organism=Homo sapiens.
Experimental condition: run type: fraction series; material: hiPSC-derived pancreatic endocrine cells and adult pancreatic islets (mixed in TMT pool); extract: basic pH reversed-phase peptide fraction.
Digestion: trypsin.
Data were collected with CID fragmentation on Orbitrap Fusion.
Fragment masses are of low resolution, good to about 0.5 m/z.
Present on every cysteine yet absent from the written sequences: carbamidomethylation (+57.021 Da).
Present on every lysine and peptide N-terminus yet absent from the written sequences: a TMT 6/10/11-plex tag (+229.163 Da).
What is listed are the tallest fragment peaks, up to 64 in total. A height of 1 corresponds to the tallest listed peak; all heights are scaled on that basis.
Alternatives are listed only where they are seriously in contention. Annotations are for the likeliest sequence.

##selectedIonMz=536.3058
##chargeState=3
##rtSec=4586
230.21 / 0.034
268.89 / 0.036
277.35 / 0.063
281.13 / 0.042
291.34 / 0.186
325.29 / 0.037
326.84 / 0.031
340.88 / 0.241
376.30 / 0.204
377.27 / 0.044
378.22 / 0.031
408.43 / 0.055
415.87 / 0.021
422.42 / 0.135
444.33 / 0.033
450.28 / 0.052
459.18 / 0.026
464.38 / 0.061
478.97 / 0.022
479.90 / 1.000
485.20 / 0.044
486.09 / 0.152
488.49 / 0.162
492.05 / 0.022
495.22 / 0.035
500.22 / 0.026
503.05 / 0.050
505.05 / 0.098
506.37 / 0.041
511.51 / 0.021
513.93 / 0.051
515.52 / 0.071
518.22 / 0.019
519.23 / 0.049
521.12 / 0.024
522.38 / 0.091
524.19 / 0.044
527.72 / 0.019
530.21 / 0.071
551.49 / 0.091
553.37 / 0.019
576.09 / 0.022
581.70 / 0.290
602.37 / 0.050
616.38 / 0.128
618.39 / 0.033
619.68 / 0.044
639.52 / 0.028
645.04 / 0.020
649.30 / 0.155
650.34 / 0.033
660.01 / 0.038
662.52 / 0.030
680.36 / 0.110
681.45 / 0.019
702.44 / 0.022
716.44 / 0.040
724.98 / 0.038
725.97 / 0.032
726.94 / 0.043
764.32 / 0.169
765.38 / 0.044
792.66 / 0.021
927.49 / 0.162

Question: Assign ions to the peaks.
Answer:
y1 +K 376.30
y3 +LC 649.30
y4 +D 764.32
y5 +Y 927.49
y5^2+ 464.38
y6^2+ +V 513.93
b2 +LT 444.33
b3^2+ +H 291.34
b4 +V 680.36
b4^2+ 340.88
b6^2+ +YD 479.90
b8^2+ +LC 616.38
a3 553.37
b5^2+ or y8^3+ 422.42
y1 M+1 377.27
y3 M+1 650.34
b4 M+1 681.45
y4 M+1 765.38

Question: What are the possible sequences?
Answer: LTHVYDLCK
How sure: 0.99

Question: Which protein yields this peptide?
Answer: DNA-directed RNA polymerase II subunit RPB1 (POLR2A, P24928), residues 141 to 149.

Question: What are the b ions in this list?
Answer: b2, b3, b4, b6 and b8.

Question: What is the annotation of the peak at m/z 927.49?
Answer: The signal at m/z 927.49 corresponds to y5, namely the last 5 residues (YDLCK), charge 1+.

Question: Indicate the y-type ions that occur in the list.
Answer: y1, y3, y4, y5 and y6.